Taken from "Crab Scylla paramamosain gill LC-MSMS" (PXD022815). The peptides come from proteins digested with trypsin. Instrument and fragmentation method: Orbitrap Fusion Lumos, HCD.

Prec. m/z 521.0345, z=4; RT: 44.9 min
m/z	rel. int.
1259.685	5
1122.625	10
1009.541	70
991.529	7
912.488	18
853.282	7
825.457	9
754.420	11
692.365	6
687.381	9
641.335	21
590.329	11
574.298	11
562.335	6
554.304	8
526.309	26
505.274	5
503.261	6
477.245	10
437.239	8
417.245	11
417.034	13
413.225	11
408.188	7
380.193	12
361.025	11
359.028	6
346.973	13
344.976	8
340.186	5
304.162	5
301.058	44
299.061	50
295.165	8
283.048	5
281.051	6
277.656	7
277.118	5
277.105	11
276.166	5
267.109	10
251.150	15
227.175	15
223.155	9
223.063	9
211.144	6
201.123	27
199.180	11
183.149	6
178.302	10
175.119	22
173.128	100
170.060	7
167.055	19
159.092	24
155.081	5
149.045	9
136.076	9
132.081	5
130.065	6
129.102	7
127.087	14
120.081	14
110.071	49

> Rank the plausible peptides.
SLAGGPPLEHLPSALDLHTR (99%)

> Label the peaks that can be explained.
[(110.07, "H immonium"), (127.09, "internal GP-CO"), (155.08, "internal GP"), (173.13, "a2"), (175.12, "y1"), (183.15, "internal PL-CO"), (201.12, "b2"), (211.14, "internal PL"), (223.16, "internal HL-CO"), (251.15, "internal HL"), (267.11, "internal EH"), (276.17, "y2"), (340.19, "internal PLE"), (380.19, "internal LEH"), (413.23, "y3"), (437.24, "internal PPLE"), (477.25, "internal PLEH"), (505.27, "y9++"), (526.31, "y4"), (574.30, "internal PPLEH"), (590.33, "internal PLEHL"), (641.34, "y5"), (687.38, "internal PPLEHL"), (754.42, "y6"), (825.46, "y7"), (912.49, "y8"), (991.53, "y9-H2O"), (1009.54, "y9"), (1122.63, "y10"), (1259.69, "y11")]

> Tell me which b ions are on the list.
b2.

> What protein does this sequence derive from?
Chitin-binding type-4 domain-containing protein (O3P69_002488, A0AAW0UNA1), residues 203 to 222.

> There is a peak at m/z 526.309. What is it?
It is y4 at m/z 526.309: the last 4 residues (LHTR), charge 1+.

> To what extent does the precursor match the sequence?
Taking 521.0339 as the calculated m/z, the error equals +1.1 ppm.